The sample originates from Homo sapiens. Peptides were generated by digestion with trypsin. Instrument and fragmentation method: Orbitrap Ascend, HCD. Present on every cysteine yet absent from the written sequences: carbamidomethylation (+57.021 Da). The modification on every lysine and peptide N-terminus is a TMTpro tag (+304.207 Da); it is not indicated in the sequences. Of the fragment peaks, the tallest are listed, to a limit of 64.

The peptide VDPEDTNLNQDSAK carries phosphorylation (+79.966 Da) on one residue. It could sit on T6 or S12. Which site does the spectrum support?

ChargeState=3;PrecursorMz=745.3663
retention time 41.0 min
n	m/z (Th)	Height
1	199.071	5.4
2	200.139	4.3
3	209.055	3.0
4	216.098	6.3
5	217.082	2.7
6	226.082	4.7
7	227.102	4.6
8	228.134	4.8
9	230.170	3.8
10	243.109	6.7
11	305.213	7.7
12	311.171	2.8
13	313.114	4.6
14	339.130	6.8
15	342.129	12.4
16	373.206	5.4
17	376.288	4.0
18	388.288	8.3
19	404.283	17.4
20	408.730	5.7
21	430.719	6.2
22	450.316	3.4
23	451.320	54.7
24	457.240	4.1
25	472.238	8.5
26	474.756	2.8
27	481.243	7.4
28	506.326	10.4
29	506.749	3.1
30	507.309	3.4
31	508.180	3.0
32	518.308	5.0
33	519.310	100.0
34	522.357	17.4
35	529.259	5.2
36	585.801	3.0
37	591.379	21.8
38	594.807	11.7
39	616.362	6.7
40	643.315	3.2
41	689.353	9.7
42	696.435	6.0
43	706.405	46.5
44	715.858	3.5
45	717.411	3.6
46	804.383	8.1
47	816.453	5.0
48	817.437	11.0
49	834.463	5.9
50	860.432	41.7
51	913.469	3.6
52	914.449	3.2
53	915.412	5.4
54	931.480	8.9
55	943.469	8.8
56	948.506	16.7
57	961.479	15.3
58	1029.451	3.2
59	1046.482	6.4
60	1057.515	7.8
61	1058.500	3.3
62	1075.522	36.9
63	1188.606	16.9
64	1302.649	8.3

S12 is the modified position, so the peptide reads VDPEDTNLNQDS[Phospho]AK. The modification must be on S12, not on T6, to fit b6 at 961.479, b7 at 1075.522 and b8 at 1188.606.

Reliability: 99%
Annotated peaks: internal-DT-18 (199.071), internal-NL-28 (200.139), internal-TN (216.098), internal-DT (217.082), internal-PE (227.102), internal-NL (228.134), internal-NQ (243.109), intact tag (305.213), internal-DPE (342.129), a1 (376.288), b1 (404.283), y1 (451.320), y6-98^2 (474.756), b2 (519.310), y2 (522.357), y3-98 (591.379), b3 (616.362), y3 (689.353), y4-98 (706.405), y4 (804.383), y5-98 (834.463), b5 (860.432), y5-17 (915.412), b6-18 (943.469), y6-98 (948.506), b6 (961.479), y6-17 (1029.451), y6 (1046.482), b7-18 (1057.515), b7-17 (1058.500), b7 (1075.522), b8 (1188.606), b9 (1302.649)